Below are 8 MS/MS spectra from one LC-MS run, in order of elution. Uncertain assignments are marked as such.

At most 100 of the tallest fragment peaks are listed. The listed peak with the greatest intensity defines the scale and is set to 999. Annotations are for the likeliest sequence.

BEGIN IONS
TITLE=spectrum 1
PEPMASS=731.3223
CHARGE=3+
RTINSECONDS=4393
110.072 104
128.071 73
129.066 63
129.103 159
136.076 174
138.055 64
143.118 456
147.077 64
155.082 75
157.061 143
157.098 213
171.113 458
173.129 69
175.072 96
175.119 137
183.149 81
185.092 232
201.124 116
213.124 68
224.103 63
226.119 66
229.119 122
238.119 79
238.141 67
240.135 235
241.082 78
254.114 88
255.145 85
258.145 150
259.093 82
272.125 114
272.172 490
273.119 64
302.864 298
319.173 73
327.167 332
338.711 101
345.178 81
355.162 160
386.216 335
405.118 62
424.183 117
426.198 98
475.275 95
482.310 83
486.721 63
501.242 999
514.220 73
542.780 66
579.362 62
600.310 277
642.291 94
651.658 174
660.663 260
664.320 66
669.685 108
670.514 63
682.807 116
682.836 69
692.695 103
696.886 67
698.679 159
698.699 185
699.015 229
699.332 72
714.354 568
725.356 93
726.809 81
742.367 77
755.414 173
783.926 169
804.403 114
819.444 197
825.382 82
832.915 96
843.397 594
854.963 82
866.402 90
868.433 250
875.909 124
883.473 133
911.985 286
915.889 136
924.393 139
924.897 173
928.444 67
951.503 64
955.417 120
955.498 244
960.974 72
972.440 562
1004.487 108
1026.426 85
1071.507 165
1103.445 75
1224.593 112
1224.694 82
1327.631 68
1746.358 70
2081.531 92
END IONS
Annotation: 143.12 (a2), 147.08 (int. SS-CO), 155.08 (int. PG), 157.06 (int. SS-H2O), 157.10 (int. SP-CO), 171.11 (b2), 173.13 (int. LS-CO), 175.07 (int. SS), 175.12 (y1), 185.09 (int. SP), 201.12 (int. LS), 229.12 (int. VE), 240.14 (b3-H2O), 241.08 (int. EE-H2O), 254.11 (int. SSP-H2O), 255.15 (y2-NH3), 258.15 (b3), 259.09 (int. EE), 272.13 (int. SSP), 272.17 (y2), 327.17 (b4-H2O), 345.18 (b4), 355.16 (int. PEQ), 386.22 (y3), 426.20 (int. VDNP), 486.72 (y8^2), 501.24 (y4), 600.31 (y5), 699.33 (b7), 714.35 (y6), 825.38 (y7-H2O), 843.40 (y7), 915.89 (y16-NH3^2), 924.39 (y16^2), 924.90 (y16^2 iso1), 955.42 (y8-NH3), 972.44 (y8), 1071.51 (y9), 1103.45 (b11-H2O)
Suggested sequence: GLSSPEQS(+79.97)PGTVEENVDNPR
Est. probability: 98%
Could also be: none
Precursor mass error: +0.9 ppm | Explained intensity: 55%

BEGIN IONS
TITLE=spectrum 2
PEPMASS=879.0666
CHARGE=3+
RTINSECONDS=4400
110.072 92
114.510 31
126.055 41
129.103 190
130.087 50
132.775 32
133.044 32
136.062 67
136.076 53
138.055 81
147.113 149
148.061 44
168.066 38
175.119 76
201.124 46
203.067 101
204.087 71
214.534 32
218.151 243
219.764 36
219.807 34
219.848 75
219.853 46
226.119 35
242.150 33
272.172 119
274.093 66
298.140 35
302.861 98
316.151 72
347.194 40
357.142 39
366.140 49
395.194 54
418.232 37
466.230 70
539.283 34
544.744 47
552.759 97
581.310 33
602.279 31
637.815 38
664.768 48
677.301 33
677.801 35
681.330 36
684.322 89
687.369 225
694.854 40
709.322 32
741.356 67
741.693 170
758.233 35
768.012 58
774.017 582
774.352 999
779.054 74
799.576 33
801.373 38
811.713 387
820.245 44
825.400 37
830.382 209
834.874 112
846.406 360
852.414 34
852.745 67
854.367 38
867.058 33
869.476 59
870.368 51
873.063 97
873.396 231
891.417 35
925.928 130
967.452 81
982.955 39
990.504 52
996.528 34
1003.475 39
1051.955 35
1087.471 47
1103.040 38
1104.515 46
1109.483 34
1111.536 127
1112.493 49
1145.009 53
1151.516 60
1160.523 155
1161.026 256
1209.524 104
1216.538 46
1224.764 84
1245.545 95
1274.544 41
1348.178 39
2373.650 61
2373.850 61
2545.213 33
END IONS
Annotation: 110.07 (imm(H)), 129.10 (y1-H2O), 130.09 (y1-NH3), 147.11 (y1), 201.12 (y2-NH3), 203.07 (b2), 218.15 (y2), 298.14 (b3-H2O), 316.15 (b3), 347.19 (y3), 357.14 (int. PGSD), 395.19 (b4-H2O), 418.23 (y4), 552.76 (y10^2), 637.82 (y12^2), 681.33 (y13^2), 687.37 (y7), 774.02 (y22^3), 774.35 (y22^3 iso1), 801.37 (y15-H2O^2), 811.71 (y23^3), 834.87 (b16^2), 846.41 (precursor-H3PO4^3), 854.37 (y8), 869.48 (y9-H3PO4), 873.06 (precursor-H2O^3), 873.40 (precursor-NH3^3), 891.42 (b17^2), 925.93 (b18-H3PO4^2), 967.45 (y9), 1104.52 (y10), 1109.48 (b21^2), 1111.54 (y22-H3PO4^2), 1145.01 (b22^2), 1151.52 (y22-H2O^2), 1160.52 (y22^2), 1161.03 (y22^2 iso1), 1209.52 (b23^2), 1274.54 (b12)
Suggested sequence: SDLPGSDKDTEESGLHLS(+79.97)PTAAEAK
Est. probability: 99%
Could also be: none
Precursor mass error: +3.1 ppm | Explained intensity: 62%

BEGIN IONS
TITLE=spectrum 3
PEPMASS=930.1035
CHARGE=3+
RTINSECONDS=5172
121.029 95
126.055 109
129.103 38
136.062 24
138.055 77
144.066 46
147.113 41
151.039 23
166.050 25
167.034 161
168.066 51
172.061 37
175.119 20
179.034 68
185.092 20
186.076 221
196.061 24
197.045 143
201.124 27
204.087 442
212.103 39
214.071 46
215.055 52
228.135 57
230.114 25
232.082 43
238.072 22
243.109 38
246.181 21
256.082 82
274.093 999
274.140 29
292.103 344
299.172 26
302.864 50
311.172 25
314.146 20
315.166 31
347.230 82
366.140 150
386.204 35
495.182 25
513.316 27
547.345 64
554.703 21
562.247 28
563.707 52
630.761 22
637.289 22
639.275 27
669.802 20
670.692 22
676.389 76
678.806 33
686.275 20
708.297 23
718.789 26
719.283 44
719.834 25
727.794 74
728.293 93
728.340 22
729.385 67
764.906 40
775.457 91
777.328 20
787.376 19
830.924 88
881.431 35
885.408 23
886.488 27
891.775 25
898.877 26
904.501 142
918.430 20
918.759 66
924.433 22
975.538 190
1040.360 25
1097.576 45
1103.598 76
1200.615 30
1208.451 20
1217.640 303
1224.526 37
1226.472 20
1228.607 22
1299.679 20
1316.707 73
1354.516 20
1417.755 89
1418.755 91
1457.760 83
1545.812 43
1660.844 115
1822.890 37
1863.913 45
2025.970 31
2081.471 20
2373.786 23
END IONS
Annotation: 129.10 (y1-H2O), 147.11 (y1), 230.11 (b4^2), 246.18 (y2), 314.15 (int. NQA), 315.17 (int. SVQ), 347.23 (y3), 547.35 (y5), 563.71 (b11-H2O^2), 637.29 (b13-H3PO4^2), 676.39 (y6), 686.28 (b13^2), 727.79 (b14-H2O^2), 728.29 (b14-NH3^2), 775.46 (y7), 777.33 (b15-H2O^2), 886.49 (y8-H2O), 898.88 (b17-NH3^2), 904.50 (y8), 924.43 (precursor-NH3^3), 975.54 (y9), 1040.36 (b10-NH3), 1103.60 (y10), 1200.62 (y11-NH3), 1217.64 (y11), 1299.68 (y12-NH3), 1316.71 (y12), 1354.52 (b13-NH3), 1417.76 (y13), 1418.76 (y13 iso1), 1545.81 (y14)
Suggested sequence: QDKSS(+79.97)GASSESVQTVNQAEVESLTVK
Est. probability: 35%
Could also be: QDKS(+79.97)SGASSESVQTVNQAEVESLTVK (prob. 25%); QDKSSGAS(+79.97)SESVQTVNQAEVESLTVK (prob. 25%); QDKSSGASS(+79.97)ESVQTVNQAEVESLTVK (prob. 15%)

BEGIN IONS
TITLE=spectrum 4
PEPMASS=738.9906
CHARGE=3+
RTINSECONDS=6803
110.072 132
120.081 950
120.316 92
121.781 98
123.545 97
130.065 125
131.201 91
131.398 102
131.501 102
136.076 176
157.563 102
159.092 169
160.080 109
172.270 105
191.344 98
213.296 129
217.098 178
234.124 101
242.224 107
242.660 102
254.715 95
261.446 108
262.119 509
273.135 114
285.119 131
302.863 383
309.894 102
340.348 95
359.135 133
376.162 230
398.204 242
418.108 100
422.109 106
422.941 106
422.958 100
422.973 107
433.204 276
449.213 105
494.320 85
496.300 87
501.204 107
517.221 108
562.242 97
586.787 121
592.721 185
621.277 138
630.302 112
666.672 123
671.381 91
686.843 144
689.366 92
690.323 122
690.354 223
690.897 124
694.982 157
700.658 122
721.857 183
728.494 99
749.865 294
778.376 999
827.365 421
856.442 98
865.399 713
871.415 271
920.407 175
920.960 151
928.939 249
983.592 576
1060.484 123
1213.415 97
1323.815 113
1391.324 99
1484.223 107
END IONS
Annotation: 110.07 (imm(H)), 120.08 (imm(F)), 159.09 (imm(W)), 234.12 (a2), 262.12 (b2), 359.14 (b3-NH3), 376.16 (b3), 433.20 (y8^2), 562.24 (b4), 586.79 (y11^2), 621.28 (y6), 630.30 (y12^2), 686.84 (y13^2), 749.87 (y15-H3PO4^2), 778.38 (y16-H3PO4^2), 827.37 (y16^2), 865.40 (y8), 871.42 (y17-H3PO4^2), 920.41 (y17^2)
Suggested sequence: FNNWGGS(+79.97)LSLGHPFGATGC(+57.02)R
Est. probability: 90%
Could also be: none
Precursor mass error: +1.5 ppm | Explained intensity: 45%

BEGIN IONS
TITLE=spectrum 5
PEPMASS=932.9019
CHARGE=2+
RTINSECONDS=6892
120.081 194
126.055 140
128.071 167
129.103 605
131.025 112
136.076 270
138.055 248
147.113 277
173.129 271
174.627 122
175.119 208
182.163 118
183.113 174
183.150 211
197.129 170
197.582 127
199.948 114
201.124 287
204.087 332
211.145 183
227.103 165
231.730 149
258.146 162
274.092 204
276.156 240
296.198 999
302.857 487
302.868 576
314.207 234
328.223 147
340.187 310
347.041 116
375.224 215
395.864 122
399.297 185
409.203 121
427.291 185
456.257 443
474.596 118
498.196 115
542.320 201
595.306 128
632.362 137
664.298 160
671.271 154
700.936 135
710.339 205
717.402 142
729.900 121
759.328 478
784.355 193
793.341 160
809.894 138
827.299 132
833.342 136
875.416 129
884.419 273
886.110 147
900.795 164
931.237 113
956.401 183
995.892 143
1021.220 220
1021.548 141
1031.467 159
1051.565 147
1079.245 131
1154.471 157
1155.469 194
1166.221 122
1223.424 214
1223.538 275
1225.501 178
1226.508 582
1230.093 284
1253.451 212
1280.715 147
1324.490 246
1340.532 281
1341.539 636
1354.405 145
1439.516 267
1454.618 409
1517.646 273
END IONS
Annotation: 129.10 (y1-H2O), 136.08 (imm(Y)), 147.11 (y1), 173.13 (a2), 183.11 (b2-H2O), 201.12 (b2), 258.15 (y2-H2O), 276.16 (y2), 296.20 (b3-H2O), 314.21 (b3), 328.22 (int. TLL), 375.22 (y3), 399.30 (a4), 427.29 (b4), 542.32 (b5), 664.30 (y5), 793.34 (y6), 956.40 (y7), 1154.47 (y9-H3PO4), 1155.47 (y9-H3PO4 iso1), 1225.50 (y10-H3PO4), 1340.53 (y11-H3PO4)
Suggested sequence: VTLLDAS(+79.97)EYEC(+57.02)EVEK
Est. probability: 99%
Could also be: none
Precursor mass error: +2.3 ppm | Explained intensity: 31%

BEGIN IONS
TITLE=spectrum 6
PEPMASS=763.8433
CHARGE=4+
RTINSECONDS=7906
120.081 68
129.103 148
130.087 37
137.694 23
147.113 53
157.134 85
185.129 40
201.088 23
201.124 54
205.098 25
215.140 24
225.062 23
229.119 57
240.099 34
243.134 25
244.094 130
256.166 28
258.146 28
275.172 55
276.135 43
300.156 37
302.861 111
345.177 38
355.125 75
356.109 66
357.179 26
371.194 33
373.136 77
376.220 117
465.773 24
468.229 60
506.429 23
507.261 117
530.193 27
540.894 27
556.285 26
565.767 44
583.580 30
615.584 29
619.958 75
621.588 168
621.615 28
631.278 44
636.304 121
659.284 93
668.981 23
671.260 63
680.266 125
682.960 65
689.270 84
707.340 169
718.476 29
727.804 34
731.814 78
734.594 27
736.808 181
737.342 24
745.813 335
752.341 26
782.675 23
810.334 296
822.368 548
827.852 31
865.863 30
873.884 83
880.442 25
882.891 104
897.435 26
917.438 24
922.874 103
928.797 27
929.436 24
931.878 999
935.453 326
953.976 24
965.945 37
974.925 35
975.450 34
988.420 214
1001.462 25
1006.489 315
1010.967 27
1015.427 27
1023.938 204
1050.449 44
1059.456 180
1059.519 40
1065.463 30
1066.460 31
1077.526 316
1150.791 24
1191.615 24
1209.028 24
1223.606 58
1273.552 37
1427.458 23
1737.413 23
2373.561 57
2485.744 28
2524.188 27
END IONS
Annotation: 129.10 (y1-H2O), 130.09 (y1-NH3), 147.11 (y1), 157.13 (int. LA-CO), 185.13 (int. LA), 201.09 (int. AE), 201.12 (int. DL-CO), 215.14 (int. TI), 229.12 (int. DL), 243.13 (int. IE), 244.09 (int. QD), 256.17 (int. LAA), 258.15 (y2-NH3), 275.17 (y2), 300.16 (int. DLA), 345.18 (b3), 355.13 (int. EQD-H2O), 357.18 (int. QDL), 371.19 (int. IEQ), 373.14 (int. EQD), 376.22 (y3), 468.23 (y8^2), 507.26 (y4), 621.59 (b17^3), 636.30 (y5), 659.28 (b18^3), 680.27 (b13-H2O^2), 682.96 (b19^3), 689.27 (b13^2), 707.34 (y6), 731.81 (y27^4), 736.81 (b14-H2O^2), 745.81 (b14^2), 782.68 (b22^3), 810.33 (b15^2), 822.37 (y7), 882.89 (b17-H3PO4^2), 917.44 (y8-H2O), 922.87 (b17-H2O^2), 931.88 (b17^2), 935.45 (y8), 988.42 (b18^2), 1006.49 (y9), 1015.43 (b19-NH3^2), 1023.94 (b19^2), 1050.45 (b20-H2O^2), 1059.46 (b20^2), 1059.52 (y10-H2O), 1077.53 (y10), 1209.03 (b23^2), 1273.55 (b24^2)
Suggested sequence: KSEPSS(+79.97)PDHGSSTIEQDLAALDAEMTQK
Est. probability: 35%
Could also be: KSEPSSPDHGS(+79.97)STIEQDLAALDAEMTQK (prob. 20%); KSEPSSPDHGSS(+79.97)TIEQDLAALDAEMTQK (prob. 20%); KSEPS(+79.97)SPDHGSSTIEQDLAALDAEMTQK (prob. 15%)

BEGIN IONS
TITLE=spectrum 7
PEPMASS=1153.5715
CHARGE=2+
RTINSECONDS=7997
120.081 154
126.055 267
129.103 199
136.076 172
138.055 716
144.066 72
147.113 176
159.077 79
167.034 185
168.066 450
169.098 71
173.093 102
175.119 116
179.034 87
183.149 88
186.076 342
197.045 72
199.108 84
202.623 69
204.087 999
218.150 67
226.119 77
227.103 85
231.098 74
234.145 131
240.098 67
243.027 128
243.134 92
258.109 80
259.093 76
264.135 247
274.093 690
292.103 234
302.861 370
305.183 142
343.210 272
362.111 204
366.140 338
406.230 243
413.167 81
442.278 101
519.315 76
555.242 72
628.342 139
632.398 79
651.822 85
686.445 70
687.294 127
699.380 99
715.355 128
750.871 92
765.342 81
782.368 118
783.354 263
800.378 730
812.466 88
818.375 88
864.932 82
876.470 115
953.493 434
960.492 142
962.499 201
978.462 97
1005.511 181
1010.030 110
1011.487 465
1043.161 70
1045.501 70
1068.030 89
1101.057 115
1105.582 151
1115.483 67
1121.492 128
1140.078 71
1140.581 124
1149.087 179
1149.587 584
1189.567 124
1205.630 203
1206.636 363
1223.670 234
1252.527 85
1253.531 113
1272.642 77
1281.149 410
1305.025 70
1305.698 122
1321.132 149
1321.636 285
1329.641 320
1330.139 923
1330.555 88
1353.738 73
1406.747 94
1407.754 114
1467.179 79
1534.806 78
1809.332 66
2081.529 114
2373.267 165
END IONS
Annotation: 173.09 (b2), 175.12 (y1), 343.21 (y3), 442.28 (y4), 699.38 (y7), 812.47 (y8), 1353.74 (y13), 1407.75 (y14-NH3)
Suggested sequence: TALPTSGSS(+79.97)AGELELLAGEVPAR
Est. probability: 60%
Could also be: TALPTSGS(+79.97)SAGELELLAGEVPAR (prob. 10%); T(+79.97)ALPTSGSSAGELELLAGEVPAR (prob. 10%); TALPTS(+79.97)GSSAGELELLAGEVPAR (prob. 5%)

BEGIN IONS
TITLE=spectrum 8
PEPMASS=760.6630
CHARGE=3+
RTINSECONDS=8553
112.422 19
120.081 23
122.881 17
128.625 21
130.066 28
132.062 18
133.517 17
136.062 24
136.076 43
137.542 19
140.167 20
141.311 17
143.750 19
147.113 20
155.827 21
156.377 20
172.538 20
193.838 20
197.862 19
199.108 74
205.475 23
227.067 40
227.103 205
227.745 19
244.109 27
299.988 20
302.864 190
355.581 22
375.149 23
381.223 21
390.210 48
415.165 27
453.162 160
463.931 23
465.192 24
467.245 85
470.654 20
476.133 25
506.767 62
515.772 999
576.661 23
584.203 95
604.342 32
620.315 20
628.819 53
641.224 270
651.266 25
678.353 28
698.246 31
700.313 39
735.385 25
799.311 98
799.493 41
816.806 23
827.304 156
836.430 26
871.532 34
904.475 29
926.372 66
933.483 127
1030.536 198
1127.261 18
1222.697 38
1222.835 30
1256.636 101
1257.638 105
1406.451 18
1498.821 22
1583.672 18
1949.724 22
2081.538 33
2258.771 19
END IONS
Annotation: 199.11 (int. PT), 227.07 (b2-H3PO4), 227.10 (int. PE), 244.11 (int. GW), 375.15 (int. MGW), 390.21 (y4), 415.17 (int. PEMG), 453.16 (b4-H3PO4), 467.25 (y9^2), 506.77 (y10-H2O^2), 515.77 (y10^2), 584.20 (b5-H3PO4), 604.34 (y6), 628.82 (y12^2), 641.22 (b6-H3PO4), 678.35 (y13^2), 700.31 (int. PEMGWV), 735.39 (y7), 827.30 (b7-H3PO4), 836.43 (y8), 926.37 (b8-H3PO4), 933.48 (y9), 1030.54 (y10), 1256.64 (y12), 1257.64 (y12 iso1)
Suggested sequence: (+42.01)-S(+79.97)DPEMGWVPEPPTMTLGASR
Est. probability: 99%
Could also be: none
Precursor mass error: +1.4 ppm | Explained intensity: 70%

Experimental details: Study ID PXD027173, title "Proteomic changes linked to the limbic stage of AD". Derived from Homo sapiens. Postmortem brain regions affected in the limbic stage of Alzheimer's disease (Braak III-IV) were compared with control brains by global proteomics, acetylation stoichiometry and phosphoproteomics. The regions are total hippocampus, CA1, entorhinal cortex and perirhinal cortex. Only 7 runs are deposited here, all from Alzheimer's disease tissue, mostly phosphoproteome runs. The proteins had been digested by trypsin. Which instrument and fragmentation? Q Exactive HF and HCD.